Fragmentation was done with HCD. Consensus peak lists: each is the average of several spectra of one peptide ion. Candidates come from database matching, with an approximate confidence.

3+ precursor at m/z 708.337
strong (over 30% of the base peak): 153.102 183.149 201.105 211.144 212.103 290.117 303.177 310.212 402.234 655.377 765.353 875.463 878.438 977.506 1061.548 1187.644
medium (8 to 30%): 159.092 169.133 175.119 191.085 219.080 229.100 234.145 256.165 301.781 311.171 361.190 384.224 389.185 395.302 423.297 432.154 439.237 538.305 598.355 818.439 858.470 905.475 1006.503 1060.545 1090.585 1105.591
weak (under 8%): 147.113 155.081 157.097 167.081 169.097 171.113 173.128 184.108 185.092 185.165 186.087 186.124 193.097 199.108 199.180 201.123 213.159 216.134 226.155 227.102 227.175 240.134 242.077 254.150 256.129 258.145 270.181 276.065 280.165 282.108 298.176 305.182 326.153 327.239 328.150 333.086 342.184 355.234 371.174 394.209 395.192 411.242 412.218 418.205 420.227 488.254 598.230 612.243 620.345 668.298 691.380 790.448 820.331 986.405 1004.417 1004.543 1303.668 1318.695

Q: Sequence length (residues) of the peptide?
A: Number of residues: 21.

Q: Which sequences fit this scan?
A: SMAVVGC[Carbamidomethyl]DPSIMGYGPVPASK
Chance of being right: 99%
Also possible: none found

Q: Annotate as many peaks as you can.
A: y1 147.11, a2 191.09, y2-H2O 216.13, b2 219.08, y2 234.15, GPV internal 254.15, PAS internal 256.13, VVG internal 256.17, AVV internal 270.18, PSI-H2O internal 280.17, b3 290.12, PSI internal 298.18, y3 305.18, GC[Carbamidomethyl]D internal 333.09, a4 361.19, b4-H2O 371.17, y4-H2O 384.22, b4 389.19, y4 402.23, VGC[Carbamidomethyl]D internal 432.15, b5 488.25, y6 598.36, y7 655.38, y8 818.44, b8 820.33, y9 875.46, b10-H2O 986.41, b10 1004.42, y10 1006.50, y13 1303.67

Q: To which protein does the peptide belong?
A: 3-ketoacyl-CoA thiolase FadA (fadA, P21151), residues 269 to 289.

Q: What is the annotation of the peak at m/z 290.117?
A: m/z 290.117 represents b3, namely the first 3 residues (SMA), charge 1+.